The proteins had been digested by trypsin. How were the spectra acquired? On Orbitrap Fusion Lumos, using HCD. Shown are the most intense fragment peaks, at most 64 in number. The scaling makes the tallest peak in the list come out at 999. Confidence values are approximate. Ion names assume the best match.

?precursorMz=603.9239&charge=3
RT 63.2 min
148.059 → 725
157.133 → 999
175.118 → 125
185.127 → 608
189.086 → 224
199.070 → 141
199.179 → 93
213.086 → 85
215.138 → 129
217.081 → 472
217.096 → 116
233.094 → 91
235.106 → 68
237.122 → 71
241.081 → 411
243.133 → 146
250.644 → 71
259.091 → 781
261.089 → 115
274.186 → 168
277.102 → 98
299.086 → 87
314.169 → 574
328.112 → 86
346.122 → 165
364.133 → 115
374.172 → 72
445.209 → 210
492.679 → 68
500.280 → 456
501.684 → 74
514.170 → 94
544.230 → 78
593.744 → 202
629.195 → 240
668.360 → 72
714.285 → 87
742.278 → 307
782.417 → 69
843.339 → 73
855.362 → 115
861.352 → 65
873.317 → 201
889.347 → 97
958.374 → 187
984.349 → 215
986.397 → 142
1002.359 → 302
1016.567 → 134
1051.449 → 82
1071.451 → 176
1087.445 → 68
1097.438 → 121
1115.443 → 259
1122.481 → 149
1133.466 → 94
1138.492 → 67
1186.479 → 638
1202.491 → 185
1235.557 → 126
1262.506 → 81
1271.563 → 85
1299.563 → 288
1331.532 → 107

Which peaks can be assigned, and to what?
- 148.059: y1 +E
- 277.102: y2 +E
- 364.133: y3 +S
- 185.127: b2 +AL
- 314.169: b3 +E
- 445.209: b4 +M
- 1071.451: b10
- 1186.479: b11 +D
- 593.744: b11^2
- 1299.563: b12 +L
- 259.091: y2-18
- 346.122: y3-18
- 1122.481: b11-64
- 157.133: a2
- 1271.563: a12
- 189.086: SE-28 internal
- 199.070: SE-18 internal
- 215.138: LE-28 internal
- 217.081: SE internal
- 217.096: FS-18 internal
- 233.094: EM-28 internal
- 235.106: FS internal
- 243.133: LE internal
- 261.089: EM internal
- 374.172: LEM internal

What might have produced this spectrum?
ALEMIDM(ox)HGGDLFSEE
Estimated confidence: almost certain, 98%